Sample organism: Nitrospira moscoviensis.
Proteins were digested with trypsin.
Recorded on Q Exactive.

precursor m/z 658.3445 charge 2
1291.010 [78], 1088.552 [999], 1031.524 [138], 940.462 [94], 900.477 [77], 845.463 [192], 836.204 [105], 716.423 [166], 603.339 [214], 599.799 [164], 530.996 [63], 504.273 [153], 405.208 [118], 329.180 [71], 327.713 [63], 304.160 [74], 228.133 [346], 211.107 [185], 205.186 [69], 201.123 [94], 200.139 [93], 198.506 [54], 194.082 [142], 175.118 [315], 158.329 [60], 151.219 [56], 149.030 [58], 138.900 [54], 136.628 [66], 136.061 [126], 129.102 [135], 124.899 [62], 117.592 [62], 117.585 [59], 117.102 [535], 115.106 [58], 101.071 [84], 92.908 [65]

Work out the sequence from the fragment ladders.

Precursor neutral mass is 1314.674 Da (m/z 658.3445, charge state 2+).

y ions in order from the C-terminus, measured from water plus a proton (19.018):
y1 175.118: +156.100 = R
y2 304.160: +129.042 = E
y3 405.208: +101.048 = T
y4 504.273: +99.065 = V
y5 603.339: +99.066 = V
y6 716.423: +113.084 = L/I
y7 845.463: +129.040 = E
y? 1031.524: +186.061 = a gap that fits W, or A + D, or E + G (order open)
y? 1088.552: +57.028 = G
Beyond the last y ion, up to the whole peptide (MH+): 227.13 = a gap that fits A + R, or L/I + N, or Q + V (order open)

Together the steps give [227.13 Da]G[186.061 Da]ELVVTER, with each open stretch written as its mass. Read L as L or I.

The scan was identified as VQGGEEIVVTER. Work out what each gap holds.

- VQ: calculated 227.127, observed 227.13
- GE: calculated 186.064, observed 186.061
Its calculated mass is 1314.678 Da, and the precursor gives 1314.674.

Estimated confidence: 0.99
Labelled peaks:
| m/z | ion |
|---|---|
| 101.071 | imm Q |
| 175.118 | y1 |
| 200.139 | a2 |
| 201.123 | internal VT |
| 211.107 | b2-NH3 |
| 228.133 | b2 |
| 304.160 | y2 |
| 405.208 | y3 |
| 504.273 | y4 |
| 599.799 | y11-H2O(2+) |
| 603.339 | y5 |
| 716.423 | y6 |
| 845.463 | y7 |
| 1031.524 | y9 |
| 1088.552 | y10 |